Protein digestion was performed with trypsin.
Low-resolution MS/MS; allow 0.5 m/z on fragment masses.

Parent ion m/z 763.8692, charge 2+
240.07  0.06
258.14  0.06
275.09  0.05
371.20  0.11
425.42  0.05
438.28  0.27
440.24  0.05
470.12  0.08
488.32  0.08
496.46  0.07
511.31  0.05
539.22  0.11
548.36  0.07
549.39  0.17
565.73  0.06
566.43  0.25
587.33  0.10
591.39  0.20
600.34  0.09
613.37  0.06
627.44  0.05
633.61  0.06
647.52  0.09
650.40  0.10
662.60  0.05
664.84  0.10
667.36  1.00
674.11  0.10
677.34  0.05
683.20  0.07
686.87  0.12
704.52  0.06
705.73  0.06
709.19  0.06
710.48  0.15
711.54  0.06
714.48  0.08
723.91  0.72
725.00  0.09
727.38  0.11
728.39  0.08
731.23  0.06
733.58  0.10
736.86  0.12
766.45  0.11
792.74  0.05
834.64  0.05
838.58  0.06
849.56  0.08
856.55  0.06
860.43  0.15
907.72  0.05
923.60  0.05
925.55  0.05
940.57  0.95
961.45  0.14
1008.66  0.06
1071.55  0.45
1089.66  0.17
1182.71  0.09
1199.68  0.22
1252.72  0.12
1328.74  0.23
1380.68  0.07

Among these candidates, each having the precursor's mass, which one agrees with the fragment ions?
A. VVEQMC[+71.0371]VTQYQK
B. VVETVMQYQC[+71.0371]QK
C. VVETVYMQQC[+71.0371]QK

The answer is VVEQMC[+71.0371]VTQYQK, option A. Matches among the b and y ions: 18 for A, 9 for B and 10 for C.

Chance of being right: 90%
Assigned peaks: 275.09 -> y2, 566.43 -> y4, 667.36 -> y5, 766.45 -> y6, 940.57 -> y7, 1071.55 -> y8, 1199.68 -> y9, 600.34 -> y9++, 1328.74 -> y10, 664.84 -> y10++, 714.48 -> y11++, 587.33 -> b5, 860.43 -> b7, 961.45 -> b8, 1089.66 -> b9, 1252.72 -> b10, 1380.68 -> b11, 258.14 -> y2-NH3, 548.36 -> y4-H2O, 549.39 -> y4-NH3, 650.40 -> y5-NH3, 591.39 -> y9-H2O++, 438.28 -> y3 or b4-H2O